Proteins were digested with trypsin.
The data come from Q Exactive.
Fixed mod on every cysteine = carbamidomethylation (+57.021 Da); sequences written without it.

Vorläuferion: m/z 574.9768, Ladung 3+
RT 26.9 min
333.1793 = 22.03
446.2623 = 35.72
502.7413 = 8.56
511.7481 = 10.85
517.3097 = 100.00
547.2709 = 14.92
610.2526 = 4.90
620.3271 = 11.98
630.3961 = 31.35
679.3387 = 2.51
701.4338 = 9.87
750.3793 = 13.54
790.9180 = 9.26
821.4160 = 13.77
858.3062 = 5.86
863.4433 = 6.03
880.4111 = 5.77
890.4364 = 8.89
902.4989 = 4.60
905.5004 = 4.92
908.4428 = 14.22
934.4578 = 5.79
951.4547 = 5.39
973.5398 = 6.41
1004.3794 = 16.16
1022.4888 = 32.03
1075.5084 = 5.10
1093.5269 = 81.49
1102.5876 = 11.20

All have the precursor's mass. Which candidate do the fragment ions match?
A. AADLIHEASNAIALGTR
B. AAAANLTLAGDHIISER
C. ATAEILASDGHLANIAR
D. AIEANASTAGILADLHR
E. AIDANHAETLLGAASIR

A, namely AADLIHEASNAIALGTR.

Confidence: 99%
Peaks accounted for:
502.7413  b10-H2O^2
511.7481  b10^2
517.3097  y5
547.2709  b11^2
620.3271  y12^2
630.3961  y6
701.4338  y7
750.3793  b7
790.9180  y15^2
821.4160  b8
890.4364  b9-H2O
902.4989  y9
908.4428  b9
973.5398  y10
1022.4888  b10
1075.5084  b11-H2O
1093.5269  b11
1102.5876  y11